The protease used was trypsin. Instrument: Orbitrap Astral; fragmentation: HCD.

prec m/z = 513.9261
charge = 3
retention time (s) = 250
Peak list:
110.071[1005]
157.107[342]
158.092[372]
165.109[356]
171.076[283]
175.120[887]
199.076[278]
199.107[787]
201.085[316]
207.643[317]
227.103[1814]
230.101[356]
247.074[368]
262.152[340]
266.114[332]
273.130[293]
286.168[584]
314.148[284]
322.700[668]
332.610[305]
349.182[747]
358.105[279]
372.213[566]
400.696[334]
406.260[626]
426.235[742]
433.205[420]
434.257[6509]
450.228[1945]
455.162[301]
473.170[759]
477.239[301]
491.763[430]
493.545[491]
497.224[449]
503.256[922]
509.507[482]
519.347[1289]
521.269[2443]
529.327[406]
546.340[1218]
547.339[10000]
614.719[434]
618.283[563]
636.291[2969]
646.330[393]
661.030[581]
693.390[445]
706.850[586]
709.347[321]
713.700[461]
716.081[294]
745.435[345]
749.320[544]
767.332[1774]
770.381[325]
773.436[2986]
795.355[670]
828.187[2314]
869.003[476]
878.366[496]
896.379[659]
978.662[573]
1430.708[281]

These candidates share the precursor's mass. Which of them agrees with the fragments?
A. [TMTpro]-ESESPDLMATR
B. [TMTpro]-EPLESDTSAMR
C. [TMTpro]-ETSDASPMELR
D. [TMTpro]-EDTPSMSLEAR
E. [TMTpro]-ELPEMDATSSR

Candidate E. b and y ions that find a matching peak: 2 for A, 5 for B, 2 for C, 2 for D and 12 for E.

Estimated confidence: 99%
Fragment ions: y1 = 175.120; y2 = 262.152; y3 = 349.182; y4 = 450.228; y5 = 521.269; y6 = 636.291; y7 = 767.332; y8 = 896.379; y9++ = 497.224; b1 = 434.257; b2 = 547.339; b4 = 773.436; y1-H2O = 157.107; y1-NH3 = 158.092; y4-NH3 = 433.205; y5-H2O = 503.256; y6-H2O = 618.283; y7-H2O = 749.320; y8-H2O = 878.366; b2-H2O = 529.327; a1 = 406.260; a2 = 519.347; prec++ = 770.381; internal PE-CO = 199.107; internal PE = 227.103; internal MD = 247.074; internal PEMD = 473.170